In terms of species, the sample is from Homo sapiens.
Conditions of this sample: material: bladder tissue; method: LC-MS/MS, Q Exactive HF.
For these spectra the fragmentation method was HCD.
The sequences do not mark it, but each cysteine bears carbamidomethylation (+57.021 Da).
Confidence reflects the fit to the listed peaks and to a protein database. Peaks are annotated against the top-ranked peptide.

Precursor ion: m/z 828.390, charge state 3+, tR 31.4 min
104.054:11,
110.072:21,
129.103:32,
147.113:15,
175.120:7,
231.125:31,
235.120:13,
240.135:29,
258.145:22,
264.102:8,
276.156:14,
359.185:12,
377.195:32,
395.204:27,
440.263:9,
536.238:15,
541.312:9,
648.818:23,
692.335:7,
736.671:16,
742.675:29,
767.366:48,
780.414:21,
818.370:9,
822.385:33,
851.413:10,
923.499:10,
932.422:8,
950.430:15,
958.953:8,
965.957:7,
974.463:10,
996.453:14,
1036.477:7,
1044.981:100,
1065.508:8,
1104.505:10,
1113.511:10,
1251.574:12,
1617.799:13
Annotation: y1 +K (147.113); y2 +E (276.156); y4 +ME (536.238); y13(2+) (767.366); y17(2+) (996.453); y18(2+) +P (1044.981); y19(2+) +H (1113.511); y19(3+) (742.675); b2 +EK (258.145); b3 +H (395.204); b8 (950.430); b17(2+) (974.463); b19(2+) +ME (1104.505); y1-18 (129.103); y18-17(2+) (1036.477); b2-18 (240.135); b3-18 (377.195); b8-18 (932.422); b17-17(2+) (965.957); prec-18(3+) (822.385); internal HP (235.120); M immonium (104.054); H immonium (110.072)
Peptide: EKHPSQQDTRPAEQSLDMEEK
Estimated probability: 90%
Calculated monoisotopic mass: 2482.1394 Da | Bond coverage: 7 of 20 | Observed mass: 2482.148 Da | Order taken from the database: E1-K2, S5-D8, T9-D17, M18-E19